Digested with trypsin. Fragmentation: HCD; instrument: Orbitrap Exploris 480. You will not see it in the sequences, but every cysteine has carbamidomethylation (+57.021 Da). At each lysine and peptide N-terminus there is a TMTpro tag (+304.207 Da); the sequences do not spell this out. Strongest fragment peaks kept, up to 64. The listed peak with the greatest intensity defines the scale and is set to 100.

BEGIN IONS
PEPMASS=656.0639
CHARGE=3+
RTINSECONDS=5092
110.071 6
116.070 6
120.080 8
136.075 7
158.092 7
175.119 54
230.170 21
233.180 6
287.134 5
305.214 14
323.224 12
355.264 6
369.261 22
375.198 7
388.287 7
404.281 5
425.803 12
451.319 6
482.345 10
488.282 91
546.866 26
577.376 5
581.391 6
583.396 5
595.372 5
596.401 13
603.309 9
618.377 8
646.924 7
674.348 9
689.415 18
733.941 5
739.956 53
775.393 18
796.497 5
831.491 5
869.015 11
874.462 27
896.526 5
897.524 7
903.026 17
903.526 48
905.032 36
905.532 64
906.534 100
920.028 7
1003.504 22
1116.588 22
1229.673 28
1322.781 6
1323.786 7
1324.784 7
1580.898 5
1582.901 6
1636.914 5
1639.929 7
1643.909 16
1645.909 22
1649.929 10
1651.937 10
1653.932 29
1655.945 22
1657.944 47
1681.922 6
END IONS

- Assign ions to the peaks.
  [(175.12, "y1 +R"), (375.20, "y3 +AE"), (488.28, "y4 +L"), (603.31, "y5 +D"), (674.35, "y6 +A"), (775.39, "y7 +T"), (874.46, "y8 +V"), (1003.50, "y9 +E"), (1116.59, "y10 +L"), (1229.67, "y11 +L"), (369.26, "b1++ +K"), (425.80, "b2++ +L"), (482.35, "b3++ +L"), (546.87, "b4++ +E"), (596.40, "b5++ +V"), (646.92, "b6++ +T"), (739.96, "b8++ +AD"), (796.50, "b9++ +L"), (158.09, "y1-NH3"), (287.13, "y2-NH3"), (305.21, "whole tag")]

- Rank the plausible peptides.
  - KLLEVTADLAER - 0.99

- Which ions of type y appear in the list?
  y1, y3, y4, y5, y6, y7, y8, y9, y10 and y11.

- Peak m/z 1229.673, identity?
  m/z 1229.673 is assigned as y11, that is, the last 11 residues (LLEVTADLAER), charge 1+.

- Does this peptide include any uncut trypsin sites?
  Missed after K1; count 1.